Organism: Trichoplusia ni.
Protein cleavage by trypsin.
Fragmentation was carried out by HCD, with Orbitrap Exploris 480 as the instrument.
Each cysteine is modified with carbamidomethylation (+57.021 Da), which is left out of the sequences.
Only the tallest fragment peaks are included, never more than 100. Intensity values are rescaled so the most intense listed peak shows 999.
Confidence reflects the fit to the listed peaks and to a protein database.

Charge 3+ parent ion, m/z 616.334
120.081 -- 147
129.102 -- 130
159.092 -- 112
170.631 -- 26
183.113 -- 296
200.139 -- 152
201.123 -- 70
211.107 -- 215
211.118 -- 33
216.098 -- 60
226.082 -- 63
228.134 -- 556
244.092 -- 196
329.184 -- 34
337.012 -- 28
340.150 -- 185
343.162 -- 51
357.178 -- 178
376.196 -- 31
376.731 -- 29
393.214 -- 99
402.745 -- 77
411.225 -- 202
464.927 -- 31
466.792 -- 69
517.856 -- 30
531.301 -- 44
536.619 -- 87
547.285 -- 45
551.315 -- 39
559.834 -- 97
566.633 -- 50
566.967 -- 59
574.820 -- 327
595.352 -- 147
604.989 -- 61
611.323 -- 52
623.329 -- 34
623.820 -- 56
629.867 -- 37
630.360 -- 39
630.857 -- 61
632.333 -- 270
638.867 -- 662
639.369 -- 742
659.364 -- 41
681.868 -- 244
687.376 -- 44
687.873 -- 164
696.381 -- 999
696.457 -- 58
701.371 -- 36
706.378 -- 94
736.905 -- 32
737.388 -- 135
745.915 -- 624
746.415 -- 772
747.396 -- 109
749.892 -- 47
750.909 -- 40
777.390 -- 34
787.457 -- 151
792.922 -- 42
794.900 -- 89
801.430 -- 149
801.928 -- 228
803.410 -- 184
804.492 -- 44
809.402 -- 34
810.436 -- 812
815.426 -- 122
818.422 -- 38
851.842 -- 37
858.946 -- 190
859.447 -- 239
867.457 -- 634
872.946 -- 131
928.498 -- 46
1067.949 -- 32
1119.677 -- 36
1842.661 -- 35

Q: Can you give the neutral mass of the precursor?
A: The value is 1845.980 Da, the product of (m/z − 1.00728) and 3.

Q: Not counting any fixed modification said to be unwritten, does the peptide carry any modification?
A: No, none to report.

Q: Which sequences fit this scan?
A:
  LNEVDSAWKPTRFRK - 99%

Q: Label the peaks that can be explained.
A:
402.75	y6++
466.79	y7++
559.83	y8++
595.35	y9++
638.87	y10++
696.38	y11++
745.92	y12++
810.44	y13++
867.46	y14++
228.13	b2
357.18	b3
129.10	y1-H2O
787.46	y6-NH3
551.32	y8-NH3++
629.87	y10-H2O++
630.36	y10-NH3++
687.38	y11-H2O++
687.87	y11-NH3++
736.91	y12-H2O++
801.43	y13-H2O++
801.93	y13-NH3++
858.95	y14-NH3++
211.11	b2-NH3
340.15	b3-NH3
200.14	a2
329.18	a3
216.10	int(NE-CO)
226.08	int(NE-H2O)
244.09	int(NE)
343.16	int(NEV)
120.08	Imm-F
159.09	Imm-W
630.86	y10-NH3++ isotope
639.37	y10++ isotope
746.42	y12++ isotope
859.45	y14-NH3++ isotope